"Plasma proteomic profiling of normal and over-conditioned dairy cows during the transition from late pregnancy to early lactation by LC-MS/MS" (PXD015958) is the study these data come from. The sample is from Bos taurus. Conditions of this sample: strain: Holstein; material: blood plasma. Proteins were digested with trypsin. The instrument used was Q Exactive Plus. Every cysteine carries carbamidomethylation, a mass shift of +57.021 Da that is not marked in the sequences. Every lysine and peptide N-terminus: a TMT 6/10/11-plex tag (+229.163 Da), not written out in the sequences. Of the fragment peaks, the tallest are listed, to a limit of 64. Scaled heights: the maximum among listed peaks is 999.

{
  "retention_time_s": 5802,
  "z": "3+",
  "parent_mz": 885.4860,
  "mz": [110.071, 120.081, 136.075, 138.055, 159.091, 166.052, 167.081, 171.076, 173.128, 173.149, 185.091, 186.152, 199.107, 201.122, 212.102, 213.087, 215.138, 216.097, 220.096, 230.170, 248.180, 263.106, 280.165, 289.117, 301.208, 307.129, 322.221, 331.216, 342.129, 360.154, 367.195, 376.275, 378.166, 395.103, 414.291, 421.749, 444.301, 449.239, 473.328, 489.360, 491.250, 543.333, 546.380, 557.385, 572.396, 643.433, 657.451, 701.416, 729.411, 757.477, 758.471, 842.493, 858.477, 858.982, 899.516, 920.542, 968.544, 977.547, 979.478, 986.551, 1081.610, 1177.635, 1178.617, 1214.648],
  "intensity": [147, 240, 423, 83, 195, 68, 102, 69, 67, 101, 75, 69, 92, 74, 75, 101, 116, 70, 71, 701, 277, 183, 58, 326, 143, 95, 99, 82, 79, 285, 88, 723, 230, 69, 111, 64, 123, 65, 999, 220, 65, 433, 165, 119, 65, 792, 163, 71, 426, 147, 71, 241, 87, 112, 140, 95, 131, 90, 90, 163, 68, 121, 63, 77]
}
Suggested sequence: ALEWLGVIYSGGSTGYNPALK
ID confidence: 0.90
PTMs: only the fixed ones
Matched intensity: 37%
Cleavages seen: 9 of 20
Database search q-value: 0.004
Neutral mass: 2653.436 Da
Matched peaks:
y1: 376.275
y2: 489.360
y4: 657.451
y20++: 1177.635
b1: 301.208
b2: 414.291
b3: 543.333
b4: 729.411
b5: 842.493
b6: 899.516
a4: 701.416
Y immonium: 136.075
W immonium: 159.091
cleaved tag: 230.170